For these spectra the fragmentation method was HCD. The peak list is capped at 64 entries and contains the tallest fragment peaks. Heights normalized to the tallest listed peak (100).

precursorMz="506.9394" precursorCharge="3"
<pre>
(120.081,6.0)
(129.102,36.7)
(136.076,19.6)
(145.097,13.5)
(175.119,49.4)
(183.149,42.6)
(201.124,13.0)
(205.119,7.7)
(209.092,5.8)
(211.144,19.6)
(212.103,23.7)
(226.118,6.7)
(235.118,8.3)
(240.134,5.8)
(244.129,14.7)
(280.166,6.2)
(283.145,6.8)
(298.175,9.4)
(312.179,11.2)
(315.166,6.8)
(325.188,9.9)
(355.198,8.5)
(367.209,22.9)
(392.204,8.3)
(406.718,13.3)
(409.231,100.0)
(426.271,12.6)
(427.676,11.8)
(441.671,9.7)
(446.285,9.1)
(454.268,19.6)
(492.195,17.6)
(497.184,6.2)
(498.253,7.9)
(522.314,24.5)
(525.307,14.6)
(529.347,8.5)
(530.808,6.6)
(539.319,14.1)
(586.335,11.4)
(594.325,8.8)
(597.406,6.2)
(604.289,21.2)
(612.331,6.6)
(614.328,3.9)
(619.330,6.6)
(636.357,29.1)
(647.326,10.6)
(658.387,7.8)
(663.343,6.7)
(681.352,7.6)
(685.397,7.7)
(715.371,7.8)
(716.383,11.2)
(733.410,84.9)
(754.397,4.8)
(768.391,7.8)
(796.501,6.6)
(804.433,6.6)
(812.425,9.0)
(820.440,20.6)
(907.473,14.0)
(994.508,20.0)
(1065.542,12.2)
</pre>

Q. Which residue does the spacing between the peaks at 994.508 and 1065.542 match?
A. A gap of 71.034 fits alanine (A), residue mass 71.037.

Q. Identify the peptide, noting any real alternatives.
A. PLSGVASSSPNLPHR (99%)

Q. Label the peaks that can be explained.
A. y3 at 409.231, y6 at 733.410, y1 at 175.119, a2 at 183.149, y5 at 636.357, y4 at 522.314, internal PN at 212.103, y6²⁺ at 367.209, y7 at 820.440, y9 at 994.508, b5 at 454.268, b2 at 211.144, internal SGV at 244.129, b6 at 525.307, y8 at 907.473, internal LS at 201.124, a5 at 426.271, y10 at 1065.542, y6-NH3 at 716.383, y2 at 312.179, internal PNL at 325.188, b3 at 298.175, b7-H2O at 594.325, b4 at 355.198, internal PH at 235.118, y3-NH3 at 392.204, b9-H2O at 768.391, y3²⁺ at 205.119, b8-H2O at 681.352, internal SGVA at 315.166, internal SGV-H2O at 226.118, b7 at 612.331, y5-NH3 at 619.330, b3-H2O at 280.166

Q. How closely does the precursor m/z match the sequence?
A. The expected m/z is 506.9390, making the error +0.9 ppm.

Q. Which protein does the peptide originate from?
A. Phosphatidylinositol polyphosphate 5-phosphatase type IV (INPP5E, Q9NRR6), residues 160 to 174.